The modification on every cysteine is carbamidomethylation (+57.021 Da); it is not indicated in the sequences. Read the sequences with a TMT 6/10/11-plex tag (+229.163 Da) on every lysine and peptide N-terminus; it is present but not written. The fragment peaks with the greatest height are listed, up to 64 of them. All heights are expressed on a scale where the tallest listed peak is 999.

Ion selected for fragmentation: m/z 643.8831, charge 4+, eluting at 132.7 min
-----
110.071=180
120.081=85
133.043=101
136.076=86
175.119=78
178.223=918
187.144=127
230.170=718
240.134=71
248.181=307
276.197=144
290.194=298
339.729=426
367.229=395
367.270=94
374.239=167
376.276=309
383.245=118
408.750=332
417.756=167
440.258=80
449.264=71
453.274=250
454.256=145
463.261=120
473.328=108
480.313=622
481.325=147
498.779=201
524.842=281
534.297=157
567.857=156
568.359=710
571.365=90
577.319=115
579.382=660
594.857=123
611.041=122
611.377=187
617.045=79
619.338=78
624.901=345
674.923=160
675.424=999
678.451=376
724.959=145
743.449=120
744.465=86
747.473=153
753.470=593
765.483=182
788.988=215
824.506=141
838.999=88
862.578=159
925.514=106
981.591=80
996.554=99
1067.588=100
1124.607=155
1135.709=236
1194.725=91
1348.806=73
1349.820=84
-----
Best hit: HIVVSCAAGVTISSVEKK [secure, 99%]
Share of listed intensity explained: 69% | Bond coverage: 17 of 17 | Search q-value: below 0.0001 | Residues whose order the peaks leave open: none
Annotated peaks:
-----
110.071=180 "imm(H)"
120.081=85 "?"
133.043=101 "imm(C(cam))"
136.076=86 "?"
175.119=78 "?"
178.223=918 "?"
187.144=127 "?"
230.170=718 "whole tag"
240.134=71 "?"
248.181=307 "?"
276.197=144 "?"
290.194=298 "b3++"
339.729=426 "b4++"
367.229=395 "b1"
367.270=94 "y2++"
374.239=167 "b5-H2O++"
376.276=309 "y1"
383.245=118 "b5++"
408.750=332 "?"
417.756=167 "?"
440.258=80 "?"
449.264=71 "?"
453.274=250 "?"
454.256=145 "b6-H2O++"
463.261=120 "b6++"
473.328=108 "?"
480.313=622 "b2"
481.325=147 "y4++"
498.779=201 "b7++"
524.842=281 "y5++"
534.297=157 "b8++"
567.857=156 "?"
568.359=710 "y6++"
571.365=90 "?"
577.319=115 "?"
579.382=660 "b3"
594.857=123 "?"
611.041=122 "?"
611.377=187 "?"
617.045=79 "?"
619.338=78 "?"
624.901=345 "y7++"
674.923=160 "?"
675.424=999 "y8++"
678.451=376 "b4"
724.959=145 "y9++"
743.449=120 "?"
744.465=86 "y10-H2O++"
747.473=153 "b5-H2O"
753.470=593 "y10++"
765.483=182 "b5"
788.988=215 "y11++"
824.506=141 "y12++"
838.999=88 "?"
862.578=159 "y3"
925.514=106 "b6"
981.591=80 "?"
996.554=99 "b7"
1067.588=100 "b8"
1124.607=155 "b9"
1135.709=236 "y6"
1194.725=91 "?"
1348.806=73 "?"
1349.820=84 "?"
-----

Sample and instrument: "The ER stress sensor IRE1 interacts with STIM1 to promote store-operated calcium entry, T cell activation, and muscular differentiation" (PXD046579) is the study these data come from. Sample species: Mus musculus. Phosphoproteomic comparison of IRE1 knockout mouse embryonic fibroblasts with knockout cells re-expressing HA-tagged IRE1, grown in 25 mM glucose medium. Biological replicates of both genotypes were TMT-labelled, pooled and analysed in a single multiplexed run after phosphopeptide enrichment. Sample conditions: strain: mouse embryonic fibroblasts; material: cells; medium: 25 mM glucose medium; extract: Fe-NTA phosphopeptide enrichment; mixed genotypes: IRE1 knockout and IRE1 knockout with IRE1-HA re-expression. Enzymatic digestion was performed using trypsin. Run on Orbitrap Fusion Lumos, fragmented with HCD.